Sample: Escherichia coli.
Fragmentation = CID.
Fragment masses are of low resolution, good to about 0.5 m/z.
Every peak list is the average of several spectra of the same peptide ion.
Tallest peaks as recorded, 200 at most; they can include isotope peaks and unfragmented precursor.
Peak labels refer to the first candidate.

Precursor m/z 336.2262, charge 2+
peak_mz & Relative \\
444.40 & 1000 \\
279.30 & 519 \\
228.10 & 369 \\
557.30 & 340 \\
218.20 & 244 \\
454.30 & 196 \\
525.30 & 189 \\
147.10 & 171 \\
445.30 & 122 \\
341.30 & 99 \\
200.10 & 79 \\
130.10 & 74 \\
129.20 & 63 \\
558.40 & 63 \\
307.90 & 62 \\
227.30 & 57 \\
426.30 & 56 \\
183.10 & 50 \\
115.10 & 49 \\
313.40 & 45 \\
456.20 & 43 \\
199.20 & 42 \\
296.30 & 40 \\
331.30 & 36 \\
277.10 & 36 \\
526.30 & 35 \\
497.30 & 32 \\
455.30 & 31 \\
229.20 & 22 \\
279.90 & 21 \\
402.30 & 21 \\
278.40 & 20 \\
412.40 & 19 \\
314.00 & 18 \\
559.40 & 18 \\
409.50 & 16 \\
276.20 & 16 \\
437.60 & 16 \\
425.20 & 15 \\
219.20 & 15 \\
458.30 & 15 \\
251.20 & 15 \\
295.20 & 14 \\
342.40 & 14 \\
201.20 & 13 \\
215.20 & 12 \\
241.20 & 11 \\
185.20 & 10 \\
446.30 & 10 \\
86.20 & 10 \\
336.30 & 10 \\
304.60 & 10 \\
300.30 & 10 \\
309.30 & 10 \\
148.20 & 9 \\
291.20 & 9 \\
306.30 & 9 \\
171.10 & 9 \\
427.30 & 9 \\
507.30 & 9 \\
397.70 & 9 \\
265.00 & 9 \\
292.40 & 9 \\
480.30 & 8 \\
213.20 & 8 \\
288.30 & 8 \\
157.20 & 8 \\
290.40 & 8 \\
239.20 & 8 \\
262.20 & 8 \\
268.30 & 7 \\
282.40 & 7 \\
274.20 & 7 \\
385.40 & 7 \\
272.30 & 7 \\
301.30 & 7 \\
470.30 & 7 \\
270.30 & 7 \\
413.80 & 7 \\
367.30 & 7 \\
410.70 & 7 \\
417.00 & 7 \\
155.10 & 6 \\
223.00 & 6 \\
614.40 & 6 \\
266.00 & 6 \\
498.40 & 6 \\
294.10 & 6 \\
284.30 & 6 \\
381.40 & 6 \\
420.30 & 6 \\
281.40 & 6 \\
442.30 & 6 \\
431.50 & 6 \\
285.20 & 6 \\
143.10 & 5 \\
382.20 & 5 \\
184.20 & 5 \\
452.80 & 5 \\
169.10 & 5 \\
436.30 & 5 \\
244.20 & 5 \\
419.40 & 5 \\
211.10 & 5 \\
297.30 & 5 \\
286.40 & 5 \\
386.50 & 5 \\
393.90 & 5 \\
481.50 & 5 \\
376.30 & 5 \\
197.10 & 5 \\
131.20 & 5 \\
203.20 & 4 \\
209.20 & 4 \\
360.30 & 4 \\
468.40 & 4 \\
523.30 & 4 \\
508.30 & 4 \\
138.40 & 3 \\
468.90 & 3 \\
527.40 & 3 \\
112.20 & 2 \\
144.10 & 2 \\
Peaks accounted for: 444.40 y(4), 279.30 y(5)^2, 228.10 b(3), 557.30 y(5), 218.20 y(2), 454.30 b(5), 525.30 b(6), 147.10 y(1), 445.30 y(4) M+1, 341.30 b(4), 130.10 y(1)-NH3, 129.20 y(1)-H2O, 558.40 y(5) M+1, 307.90 y(6)^2, 115.10 b(2), 331.30 y(3), 526.30 b(6) M+1, 455.30 b(5) M+1
Sequence: GGLILAK, very strong
PTMs: none
Monoisotopic mass: 670.4378 Da
Backbone bonds with an ion: 6 of 6
Organism: Escherichia coli
Order not fixed by the main ion series: none